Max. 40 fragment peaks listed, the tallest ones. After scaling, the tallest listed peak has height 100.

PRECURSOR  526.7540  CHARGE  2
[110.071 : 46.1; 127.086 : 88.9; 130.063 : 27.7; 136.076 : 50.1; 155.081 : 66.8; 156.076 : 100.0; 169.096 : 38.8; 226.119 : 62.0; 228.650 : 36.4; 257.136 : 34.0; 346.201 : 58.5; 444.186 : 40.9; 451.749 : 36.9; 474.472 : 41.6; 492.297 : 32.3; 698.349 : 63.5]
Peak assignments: y1 +H (156.076), y7 (698.349), b2 +GP (155.081), b3 +A (226.119), a2 (127.086), internal PA (169.096), immonium H (110.071)
Peptide candidates: {"GPAEASVDAVH": "70%", "anything else": "30%"}

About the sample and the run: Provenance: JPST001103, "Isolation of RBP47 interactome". Origin (species): Arabidopsis thaliana. Recorded for this sample: material: leaf; extract: anti-GFP immunoprecipitate, on-bead tryptic digest. Proteins were proteolysed with trypsin. The instrument in this experiment was LTQ Orbitrap.